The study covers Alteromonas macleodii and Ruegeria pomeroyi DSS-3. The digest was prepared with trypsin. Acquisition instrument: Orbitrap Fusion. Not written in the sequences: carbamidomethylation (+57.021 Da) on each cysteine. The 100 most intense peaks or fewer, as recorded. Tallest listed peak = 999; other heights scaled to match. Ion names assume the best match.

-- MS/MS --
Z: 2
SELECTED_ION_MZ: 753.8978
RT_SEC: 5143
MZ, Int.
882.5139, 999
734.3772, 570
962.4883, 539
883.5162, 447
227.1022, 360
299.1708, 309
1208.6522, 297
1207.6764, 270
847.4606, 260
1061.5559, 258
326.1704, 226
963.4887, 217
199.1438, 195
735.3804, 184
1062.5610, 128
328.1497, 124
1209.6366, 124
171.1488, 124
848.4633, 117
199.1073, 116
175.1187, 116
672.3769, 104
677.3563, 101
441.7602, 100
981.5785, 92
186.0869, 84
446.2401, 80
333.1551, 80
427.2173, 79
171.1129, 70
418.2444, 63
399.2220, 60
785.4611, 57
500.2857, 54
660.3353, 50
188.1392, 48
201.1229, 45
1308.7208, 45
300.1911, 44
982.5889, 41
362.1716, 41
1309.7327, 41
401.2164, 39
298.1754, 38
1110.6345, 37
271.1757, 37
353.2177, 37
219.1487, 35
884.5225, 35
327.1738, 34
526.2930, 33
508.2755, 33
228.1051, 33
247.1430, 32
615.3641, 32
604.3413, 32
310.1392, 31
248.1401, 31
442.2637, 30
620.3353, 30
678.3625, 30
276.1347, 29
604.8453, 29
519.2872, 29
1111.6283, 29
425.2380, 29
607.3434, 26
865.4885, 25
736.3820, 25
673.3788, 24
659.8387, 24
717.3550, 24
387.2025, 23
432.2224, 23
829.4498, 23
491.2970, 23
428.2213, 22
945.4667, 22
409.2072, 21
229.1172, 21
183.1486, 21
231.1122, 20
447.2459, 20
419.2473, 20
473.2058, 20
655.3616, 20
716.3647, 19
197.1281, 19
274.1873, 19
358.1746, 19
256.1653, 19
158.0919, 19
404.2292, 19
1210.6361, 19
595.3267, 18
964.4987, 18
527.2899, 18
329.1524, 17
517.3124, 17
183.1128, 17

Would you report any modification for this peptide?
No reportable modification.

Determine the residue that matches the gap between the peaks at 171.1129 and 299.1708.
The gap amounts to 128.0579; the matching residue is glutamine (Q) at residue mass 128.0586.

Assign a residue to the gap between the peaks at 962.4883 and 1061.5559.
The residue matching the gap of 99.0676 is valine (V), residue mass 99.0684.

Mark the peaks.
ion	m/z
y1	175.1187
y2	274.1873
y5	519.2872
y6	620.3353
y7	677.3563
y8	734.3772
y9	847.4606
y10	962.4883
y11	1061.5559
b2	171.1129
b3	299.1708
b4	446.2401
b6	660.3353
y1-NH3	158.0919
y8-H2O	716.3647
y8-NH3	717.3550
y9-H2O	829.4498
y10-NH3	945.4667
y13-H2O 2+	659.8387
a3	271.1757
a4	418.2444
int. GQF	333.1551
int. FVD	362.1716
int. GQFV	432.2224
a4 isotope	419.2473
b4 isotope	447.2459
y7 isotope	678.3625
y8 isotope	735.3804
y8 2nd isotope	736.3820
y9 isotope	848.4633
y10 isotope	963.4887
y10 2nd isotope	964.4987
y11 isotope	1062.5610

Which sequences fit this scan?
LGQFVDIGGTSGTVR
Chance of being right: 0.99
Likely also present: VVTPEVPLGGAQAIR (2+, m/z 753.93): b2 199.1438, b3 300.1911, y7 672.3769, y8 785.4611, y9 882.5139, y10 981.5785, y12 1207.6764, y13 1308.7208